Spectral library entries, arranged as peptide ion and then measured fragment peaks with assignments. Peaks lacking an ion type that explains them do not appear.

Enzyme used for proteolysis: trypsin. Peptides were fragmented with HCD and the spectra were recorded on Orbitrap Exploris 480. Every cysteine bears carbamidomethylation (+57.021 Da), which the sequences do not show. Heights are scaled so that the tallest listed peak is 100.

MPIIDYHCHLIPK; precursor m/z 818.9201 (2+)
{104.0526, 9} immonium M
{129.1021, 25} y1-H2O
{133.0427, 9} immonium C(cam)
{147.1125, 16} y1
{226.1544, 16} y2-H2O
{244.1649, 100} y2
{342.1837, 21} b3
{357.2497, 8} y3
{584.2546, 15} b9^2
{640.7982, 21} b10^2
{648.3337, 7} y10^2
{697.3401, 11} b11^2
{753.3993, 18} y12^2
{809.9092, 9} precursor-H2O^2
{904.4897, 6} y7
{1067.5425, 10} y8
{1167.5099, 7} b9
{1182.5726, 15} y9
{1280.5923, 23} b10
{1295.6638, 13} y10
{1393.6759, 52} b11
{1408.7422, 7} y11
Reliability: 0.99

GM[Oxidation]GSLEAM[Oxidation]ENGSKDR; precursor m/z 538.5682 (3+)
{102.0548, 18} immonium E
{141.0656, 57} b2-CH4SO
{175.1191, 21} y1
{205.0643, 40} b2
{262.0862, 10} b3
{290.1454, 12} y2
{480.2274, 19} y9-CH4SO^2
{512.2283, 72} y9^2
{517.2330, 34} precursor-CH4SO^3
{517.5682, 39} precursor-CH4SO^3 iso1
{544.7539, 14} y10-CH4SO^2
{562.2947, 16} y5
{567.7438, 35} y10-H2O^2
{576.7541, 49} y10^2
{601.2925, 19} y11-CH4SO^2
{633.2918, 53} y11^2
{673.3171, 52} y13-CH4SO^2
{676.3425, 24} y6
{676.8129, 13} y12^2
{696.3124, 17} y13-H2O^2
{696.8105, 20} y13-NH3^2
{705.3220, 100} y13^2
{805.3769, 29} y7
{888.4240, 14} y8-CH4SO
{952.4286, 16} y8
{1023.4531, 16} y9
Reliability: 0.99